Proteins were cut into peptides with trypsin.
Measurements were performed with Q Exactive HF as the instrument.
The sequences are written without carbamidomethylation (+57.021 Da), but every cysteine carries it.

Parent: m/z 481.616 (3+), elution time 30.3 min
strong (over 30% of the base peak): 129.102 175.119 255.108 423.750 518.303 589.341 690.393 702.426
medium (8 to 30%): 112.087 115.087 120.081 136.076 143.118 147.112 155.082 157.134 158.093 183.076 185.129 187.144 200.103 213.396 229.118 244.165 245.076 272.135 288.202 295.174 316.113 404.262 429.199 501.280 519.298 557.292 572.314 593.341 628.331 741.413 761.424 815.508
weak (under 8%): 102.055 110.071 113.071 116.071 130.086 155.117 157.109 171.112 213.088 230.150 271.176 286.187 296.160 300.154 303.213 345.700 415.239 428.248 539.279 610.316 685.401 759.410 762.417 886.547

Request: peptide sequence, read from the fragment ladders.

Precursor record: m/z 481.616 | charge 3+ | neutral mass 1441.826 Da.

Stepping through the y ions from the C-terminus, beginning from water plus a proton (19.018):
y1 175.119: +156.101 = R
y2 303.213: +128.094 = K
y3 404.262: +101.049 = T
y4 518.303: +114.041 = N
y5 589.341: +71.038 = A
y6 702.426: +113.085 = L/I
y7 815.508: +113.082 = L/I
y8 886.547: +71.039 = A
Going from the last y ion to the whole peptide (MH+): 556.29 = an unassigned stretch

b-ion ladder, read starting at the N-terminus, from a single proton (1.007):
b(n) 428.248: +427.241 = an unassigned stretch
b(n) 557.292: +129.044 = E
b(n) 628.331: +71.039 = A
b(n) 741.413: +113.082 = L/I

The steps fix [427.241 Da]EALLANTKR, where a mass stands for residues that they leave open. Read L as L or I.

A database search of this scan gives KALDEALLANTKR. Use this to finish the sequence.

Gap 427.241 -> KALD (427.243)
The whole peptide comes to 1441.825 Da, against 1441.826 measured.

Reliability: almost certain, 99%
Assignments:
175.119,y_1
303.213,y_2
404.262,y_3
518.303,y_4
589.341,y_5
295.174,y_5(2+)
702.426,y_6
815.508,y_7
886.547,y_8
415.239,y_11(3+)
428.248,b_4
557.292,b_5
628.331,b_6
741.413,b_7
157.109,y_1-H2O
158.093,y_1-NH3
286.187,y_2-NH3
501.280,y_4-NH3
572.314,y_5-NH3
685.401,y_6-NH3
539.279,b_5-H2O
610.316,b_6-H2O
157.134,internal AL-CO
185.129,internal AL
229.118,internal LD
230.150,internal TK
245.076,internal DE
300.154,internal ALD
316.113,internal DEA
429.199,internal ALDE
102.055,imm E
112.087,imm R-NH3